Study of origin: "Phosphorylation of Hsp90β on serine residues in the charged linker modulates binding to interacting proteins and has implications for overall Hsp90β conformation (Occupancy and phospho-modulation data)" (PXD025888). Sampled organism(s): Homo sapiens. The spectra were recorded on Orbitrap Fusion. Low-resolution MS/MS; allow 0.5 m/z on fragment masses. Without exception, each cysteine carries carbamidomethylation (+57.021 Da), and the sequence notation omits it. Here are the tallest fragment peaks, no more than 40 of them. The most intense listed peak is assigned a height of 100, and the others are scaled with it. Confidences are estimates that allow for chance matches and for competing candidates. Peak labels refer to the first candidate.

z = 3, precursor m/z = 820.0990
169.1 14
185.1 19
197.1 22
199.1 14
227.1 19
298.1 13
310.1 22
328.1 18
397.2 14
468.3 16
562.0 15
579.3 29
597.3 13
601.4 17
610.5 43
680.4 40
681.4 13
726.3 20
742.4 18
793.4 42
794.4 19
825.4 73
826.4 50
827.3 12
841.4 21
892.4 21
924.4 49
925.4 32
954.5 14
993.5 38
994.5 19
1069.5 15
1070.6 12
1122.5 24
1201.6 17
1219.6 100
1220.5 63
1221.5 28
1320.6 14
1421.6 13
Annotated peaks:
mz,ion
579.3,y5
680.4,y6 +T
793.4,y7 +L
892.4,y8 +V
993.5,y9 +T
1122.5,y10 +E
562.0,y10²⁺
1219.6,y11 +P
610.5,y11²⁺
1320.6,y12 +T
1421.6,y13 +T
197.1,b2 +VP
397.2,b4 +AE
199.1,b4²⁺
825.4,b8
924.4,b9 +V
1201.6,y11-H2O
601.4,y11-H2O²⁺
169.1,a2
681.4,y6 iso1
794.4,y7 iso1
826.4,b8 iso1
925.4,b9 iso1
994.5,y9 iso1
1220.5,y11 iso1
Assignment: VPAEGLEEVLTTPETVLTGHTEK[Label:13C(6)15N(2)] - high
Modifications: a heavy SILAC label on K23
Calculated monoisotopic mass: 2457.2730 Da
Precursor error: +0.9 ppm
Intensity explained: 75%
From protein: Coronin-7 (CORO7, P57737)
Location: 574-596
Taxon: Homo sapiens
Order taken from the database: V1-P2, A3-E4, G5-E8, G19-K23